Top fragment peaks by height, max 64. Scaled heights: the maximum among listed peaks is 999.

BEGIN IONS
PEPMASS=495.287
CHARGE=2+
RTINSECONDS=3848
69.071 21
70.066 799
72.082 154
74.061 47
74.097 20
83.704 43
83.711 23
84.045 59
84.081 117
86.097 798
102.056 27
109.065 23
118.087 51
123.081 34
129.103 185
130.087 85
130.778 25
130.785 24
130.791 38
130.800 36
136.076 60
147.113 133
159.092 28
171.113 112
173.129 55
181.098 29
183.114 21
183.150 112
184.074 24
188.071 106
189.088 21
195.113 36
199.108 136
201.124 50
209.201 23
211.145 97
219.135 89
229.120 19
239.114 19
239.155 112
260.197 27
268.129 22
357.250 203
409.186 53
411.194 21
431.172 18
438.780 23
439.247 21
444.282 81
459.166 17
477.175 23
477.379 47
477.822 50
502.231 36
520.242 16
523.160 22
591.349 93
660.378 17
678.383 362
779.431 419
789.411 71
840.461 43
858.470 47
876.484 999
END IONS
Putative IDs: {"IPTSFSPLK": "99%"}
Elemental formula: C47H76N10O13
Share of listed intensity explained: 75%
Cleavages seen: 8 of 8
Species: Homo sapiens
Ion assignments: 876.484 is y8, 70.066 is imm P, 86.097 is imm L/I, 779.431 is y7, 678.383 is y6, 357.250 is y3, 129.103 is y1-H2O, 199.108 is internal-PT, 147.113 is y1, 84.081 is imm K-NH3, 171.113 is internal-PT-CO, 183.150 is a2, 211.145 is b2, 591.349 is y5, 130.087 is y1-NH3, 444.282 is y4, 858.470 is y8-H2O, 74.061 is imm T, 181.098 is internal-PT-H2O, 260.197 is y2, 189.088 is internal-TS, 660.378 is y6-H2O, 520.242 is internal-PTSFS

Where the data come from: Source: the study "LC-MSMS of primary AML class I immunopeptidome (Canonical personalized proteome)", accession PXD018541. The sample originates from Homo sapiens. Which protease was used? None; the peptides were measured undigested. Mass spectrometer: Q Exactive HF.